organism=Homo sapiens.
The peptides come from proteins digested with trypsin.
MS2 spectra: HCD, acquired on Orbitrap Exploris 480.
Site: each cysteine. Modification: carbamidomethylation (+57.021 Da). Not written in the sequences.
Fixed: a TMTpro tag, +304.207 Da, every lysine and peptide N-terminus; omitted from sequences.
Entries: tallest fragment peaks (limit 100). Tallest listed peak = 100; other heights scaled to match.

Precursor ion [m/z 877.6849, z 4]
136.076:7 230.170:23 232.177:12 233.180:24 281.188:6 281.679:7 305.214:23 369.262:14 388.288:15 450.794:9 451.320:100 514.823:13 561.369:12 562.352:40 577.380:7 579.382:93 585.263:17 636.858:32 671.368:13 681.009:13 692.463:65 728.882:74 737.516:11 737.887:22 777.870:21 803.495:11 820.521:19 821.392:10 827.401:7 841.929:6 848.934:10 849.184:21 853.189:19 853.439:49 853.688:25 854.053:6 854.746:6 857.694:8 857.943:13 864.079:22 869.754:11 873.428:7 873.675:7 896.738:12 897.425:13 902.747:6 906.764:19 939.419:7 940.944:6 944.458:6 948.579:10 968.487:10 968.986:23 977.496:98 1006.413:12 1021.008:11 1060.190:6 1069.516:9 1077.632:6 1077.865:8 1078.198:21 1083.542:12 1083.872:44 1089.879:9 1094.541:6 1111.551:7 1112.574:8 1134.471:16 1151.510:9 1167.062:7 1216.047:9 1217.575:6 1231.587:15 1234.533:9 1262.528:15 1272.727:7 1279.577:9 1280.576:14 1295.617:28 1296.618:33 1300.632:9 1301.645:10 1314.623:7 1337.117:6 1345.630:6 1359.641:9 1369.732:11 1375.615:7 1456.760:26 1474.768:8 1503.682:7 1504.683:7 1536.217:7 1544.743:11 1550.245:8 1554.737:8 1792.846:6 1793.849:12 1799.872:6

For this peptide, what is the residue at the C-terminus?
Lysine, K.

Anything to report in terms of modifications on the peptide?
Yes, the peptide bears phosphorylation on S6.

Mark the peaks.
m/z 451.320: y(1)
m/z 579.382: y(2)
m/z 692.463: y(3)
m/z 820.521: y(4)
m/z 948.579: y(5)
m/z 1077.632: y(6)
m/z 1369.732: y(8)
m/z 977.496: y(13)^2
m/z 737.516: b(1)
m/z 369.262: b(1)^2
m/z 450.794: b(2)^2
m/z 514.823: b(3)^2
m/z 636.858: b(5)^2
m/z 1554.737: b(7)
m/z 777.870: b(7)^2
m/z 1216.047: b(14)^2
m/z 1280.576: b(15)^2
m/z 854.053: b(15)^3
m/z 896.738: b(16)^3
m/z 939.419: b(17)^3
m/z 561.369: y(2)-H2O
m/z 562.352: y(2)-NH3
m/z 281.679: y(2)-NH3^2
m/z 803.495: y(4)-NH3
m/z 968.487: y(13)-H2O^2
m/z 1069.516: y(15)-H3PO4^2
m/z 1337.117: y(19)-H3PO4^2
m/z 671.368: b(6)-H3PO4^2
m/z 1456.760: b(7)-H3PO4
m/z 728.882: b(7)-H3PO4^2
m/z 841.929: b(9)-H3PO4^2
m/z 1021.008: b(12)-H3PO4^2
m/z 1167.062: b(14)-H3PO4^2
m/z 1231.587: b(15)-H3PO4^2
m/z 1295.617: b(16)-H3PO4^2
m/z 1359.641: b(17)-H3PO4^2
m/z 853.189: parent-H3PO4^4
m/z 873.428: parent-NH3^4
m/z 585.263: int(PERSD)
m/z 136.076: Imm-Y
m/z 305.214: tag ion
m/z 853.439: parent-H3PO4^4 13C
m/z 853.688: parent-H3PO4^4 13C2
m/z 873.675: parent-NH3^4 13C
m/z 968.986: y(13)-H2O^2 13C

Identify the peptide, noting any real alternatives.
1. KYQEDS[Phospho]DPERSDYEEQQLQK, 99%

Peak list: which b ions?
b1, b2, b3, b5, b7, b14, b15, b16 and b17.

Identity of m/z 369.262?
Identity of m/z 369.262: b(1)^2 - the first residue (K), charge 2+.

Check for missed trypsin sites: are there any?
2 skipped, after K1 and R10.

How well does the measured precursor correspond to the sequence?
The theoretical m/z is 877.6829, which gives an error of +2.3 ppm.